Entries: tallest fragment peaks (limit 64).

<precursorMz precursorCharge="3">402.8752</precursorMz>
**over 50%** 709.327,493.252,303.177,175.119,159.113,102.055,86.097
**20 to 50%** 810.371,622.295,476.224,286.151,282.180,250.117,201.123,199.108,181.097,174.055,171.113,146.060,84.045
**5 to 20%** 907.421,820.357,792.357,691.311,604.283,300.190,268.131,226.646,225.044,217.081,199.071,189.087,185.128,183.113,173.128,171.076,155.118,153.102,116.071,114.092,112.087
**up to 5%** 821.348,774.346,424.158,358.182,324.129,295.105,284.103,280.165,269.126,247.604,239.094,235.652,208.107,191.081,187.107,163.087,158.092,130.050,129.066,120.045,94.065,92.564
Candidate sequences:
1) LSVPTSEW(kyn)QR (good)
Mods: oxidation to kynurenine on W8
Formula: C52H83N15O18
Calculated mass: 1205.6041 Da
Mass error: -0.2 ppm
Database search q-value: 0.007
Observed mass: 1205.604 Da
Ions assigned:
mz,ion
86.097,imm L/I
493.252,y3
159.113,int. SV-CO
709.327,y5
102.055,imm E
175.119,y1
303.177,y2
171.113,int. PT-CO
476.224,y3-NH3
181.097,int. PT-H2O
282.180,b3-H2O
622.295,y4
84.045,imm E-H2O
810.371,y6
201.123,b2
286.151,y2-NH3
199.108,int. PT
173.128,a2
604.283,y4-H2O
183.113,b2-H2O
189.087,int. TS
907.421,y7
199.071,int. SE-H2O
691.311,y5-H2O
217.081,int. SE
171.076,int. TS-H2O
300.190,b3
792.357,y6-H2O
112.087,imm R-NH3
158.092,y1-NH3
187.107,int. SV

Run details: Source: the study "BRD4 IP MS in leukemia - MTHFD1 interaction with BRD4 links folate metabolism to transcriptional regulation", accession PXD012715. Material from Homo sapiens was analysed. The sample: material: nuclear extract of leukemia cells; treatment: anti-BRD4 pull-down; extract: BRD4 immunopurification, on-bead digest. Digestion enzyme: trypsin. Instrument = Q Exactive; fragmentation = HCD.